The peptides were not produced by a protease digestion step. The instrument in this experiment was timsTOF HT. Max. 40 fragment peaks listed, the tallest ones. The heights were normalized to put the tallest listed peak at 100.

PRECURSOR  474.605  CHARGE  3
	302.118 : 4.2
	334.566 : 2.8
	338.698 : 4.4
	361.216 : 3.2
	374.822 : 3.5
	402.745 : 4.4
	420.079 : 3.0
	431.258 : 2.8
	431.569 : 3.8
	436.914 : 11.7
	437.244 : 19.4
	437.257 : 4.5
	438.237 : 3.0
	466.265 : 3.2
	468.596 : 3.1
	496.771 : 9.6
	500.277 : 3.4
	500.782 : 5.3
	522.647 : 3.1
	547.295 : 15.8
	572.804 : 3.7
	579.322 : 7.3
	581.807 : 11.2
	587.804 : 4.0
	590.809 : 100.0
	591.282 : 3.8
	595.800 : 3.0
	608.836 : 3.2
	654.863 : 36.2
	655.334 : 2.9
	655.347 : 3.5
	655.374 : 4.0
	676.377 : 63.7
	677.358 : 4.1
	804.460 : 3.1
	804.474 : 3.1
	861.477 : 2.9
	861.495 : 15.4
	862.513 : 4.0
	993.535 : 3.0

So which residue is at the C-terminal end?
Y = tyrosine.

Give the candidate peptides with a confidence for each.
IKSTMGKPQRLY
ID confidence: 99%

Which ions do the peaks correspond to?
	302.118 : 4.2 unknown
	334.566 : 2.8 unknown
	338.698 : 4.4 y5++
	361.216 : 3.2 unknown
	374.822 : 3.5 unknown
	402.745 : 4.4 y6++
	420.079 : 3.0 unknown
	431.258 : 2.8 y7++
	431.569 : 3.8 unknown
	436.914 : 11.7 unknown
	437.244 : 19.4 unknown
	437.257 : 4.5 unknown
	438.237 : 3.0 unknown
	466.265 : 3.2 unknown
	468.596 : 3.1 prec-H2O+++
	496.771 : 9.6 y8++
	500.277 : 3.4 unknown
	500.782 : 5.3 unknown
	522.647 : 3.1 unknown
	547.295 : 15.8 y9++
	572.804 : 3.7 unknown
	579.322 : 7.3 y4+
	581.807 : 11.2 y10-H2O++
	587.804 : 4.0 unknown
	590.809 : 100.0 y10++
	591.282 : 3.8 unknown
	595.800 : 3.0 unknown
	608.836 : 3.2 unknown
	654.863 : 36.2 y11++
	655.334 : 2.9 unknown
	655.347 : 3.5 unknown
	655.374 : 4.0 unknown
	676.377 : 63.7 y5+
	677.358 : 4.1 unknown
	804.460 : 3.1 unknown
	804.474 : 3.1 y6+
	861.477 : 2.9 unknown
	861.495 : 15.4 y7+
	862.513 : 4.0 unknown
	993.535 : 3.0 unknown

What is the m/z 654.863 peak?
m/z 654.863 represents y11++, namely the last 11 residues (KSTMGKPQRLY), charge 2+.